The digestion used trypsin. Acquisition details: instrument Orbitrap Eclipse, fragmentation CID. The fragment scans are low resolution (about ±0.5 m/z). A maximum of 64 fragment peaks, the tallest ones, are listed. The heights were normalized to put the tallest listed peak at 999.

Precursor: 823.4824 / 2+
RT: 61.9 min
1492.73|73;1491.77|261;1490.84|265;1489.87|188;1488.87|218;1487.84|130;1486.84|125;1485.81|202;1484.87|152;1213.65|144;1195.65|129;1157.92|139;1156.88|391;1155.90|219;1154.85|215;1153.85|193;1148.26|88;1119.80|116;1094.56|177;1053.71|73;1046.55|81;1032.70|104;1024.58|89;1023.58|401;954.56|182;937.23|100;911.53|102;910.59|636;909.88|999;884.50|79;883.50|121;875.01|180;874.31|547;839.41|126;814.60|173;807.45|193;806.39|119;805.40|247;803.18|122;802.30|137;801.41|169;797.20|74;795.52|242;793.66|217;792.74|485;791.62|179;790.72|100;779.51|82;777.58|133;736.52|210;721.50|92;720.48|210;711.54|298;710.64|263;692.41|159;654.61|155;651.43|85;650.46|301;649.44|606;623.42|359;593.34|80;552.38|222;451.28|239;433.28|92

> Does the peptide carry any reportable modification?
Yes. To be listed: a TMTpro tag on the N-terminus, carbamidomethylation on C2 and a TMTpro tag on K9.

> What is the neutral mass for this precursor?
1644.950 Da, i.e. (m/z − 1.00728) × 2.

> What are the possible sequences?
[TMTpro]-QC[Carbamidomethyl]VFAIATK[TMTpro] - secure, 99%

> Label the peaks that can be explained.
b1 433.28; y1 451.28; y2 552.38; b2 593.34; y3 623.42; b3 692.41; y4 736.52; y5 807.45; precursor-H2O^2+ 814.60; b4 839.41; b5 910.59; b5 isotope 911.53; y6 954.56; b6 1023.58; b6 isotope 1024.58; y7 1053.71; b7 1094.56; b8 1195.65; y8 1213.65

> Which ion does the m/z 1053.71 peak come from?
Peak m/z 1053.71 -> y7: the last 7 residues (VFAIATK), charge 1+.

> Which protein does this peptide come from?
PHD finger protein 1 (PHF1, O43189), residues 138 to 146.

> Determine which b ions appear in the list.
b1, b2, b3, b4, b5, b6, b7 and b8.